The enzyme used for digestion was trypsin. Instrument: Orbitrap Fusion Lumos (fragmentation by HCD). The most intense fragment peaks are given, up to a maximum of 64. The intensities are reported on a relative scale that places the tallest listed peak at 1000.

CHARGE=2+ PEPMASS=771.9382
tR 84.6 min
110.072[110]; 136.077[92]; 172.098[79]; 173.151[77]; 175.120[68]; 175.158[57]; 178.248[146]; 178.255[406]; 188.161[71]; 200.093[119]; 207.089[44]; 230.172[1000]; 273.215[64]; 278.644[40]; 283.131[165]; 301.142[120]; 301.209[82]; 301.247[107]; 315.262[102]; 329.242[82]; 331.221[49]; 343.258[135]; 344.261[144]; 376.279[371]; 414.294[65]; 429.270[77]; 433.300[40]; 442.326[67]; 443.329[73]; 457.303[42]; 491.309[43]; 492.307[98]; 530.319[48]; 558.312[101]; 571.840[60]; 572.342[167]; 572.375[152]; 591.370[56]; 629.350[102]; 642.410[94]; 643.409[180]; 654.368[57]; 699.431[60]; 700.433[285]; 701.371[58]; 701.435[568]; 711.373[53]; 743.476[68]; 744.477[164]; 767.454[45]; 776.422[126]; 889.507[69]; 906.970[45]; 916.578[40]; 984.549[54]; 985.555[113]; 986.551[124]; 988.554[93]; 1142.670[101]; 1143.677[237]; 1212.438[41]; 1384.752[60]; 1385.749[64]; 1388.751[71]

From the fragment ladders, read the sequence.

For the precursor at m/z 771.9382 in charge state 2+, the neutral mass is 1541.862 Da.

The y-ion series, read from the C-terminus, with a start of 19.018 (water plus a proton):
y1 376.279: +357.261 = K(+229.16)
y2 491.309: +115.030 = D
y3 654.368: +163.059 = Y
y4 767.454: +113.086 = L/I
y6 985.555: +218.101 = possibly A + F (order not shown)
From the final y ion to the whole peptide (MH+): 557.31 = a gap (residues unknown)

b series, reading in from the N-terminus, initial value a proton (1.007):
b1 301.209: +300.202 = A with the terminal +229.16
b2 429.270: +128.061 = Q
b3 558.312: +129.042 = E
b4 629.350: +71.038 = A
b5 776.422: +147.072 = F
b6 889.507: +113.085 = L/I
Between the last b ion and the whole peptide (MH+ - H2O): 635.35 = a gap (residues unknown)

The peptide in the match is [+229.1629]-AQEAFLYDK[+229.1629], at 1541.850 Da by calculation. Telling L from I takes more than these masses.

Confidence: near certain
Fragment ions: 376.279: y1+, 491.309: y2+, 654.368: y3+, 767.454: y4+, 985.555: y6+, 301.209: b1+, 429.270: b2+, 558.312: b3+, 629.350: b4+, 776.422: b5+, 889.507: b6+, 273.215: a1+, 530.319: a3+, 136.077: imm. Y, 230.172: cleaved tag, 986.551: y6+ isotope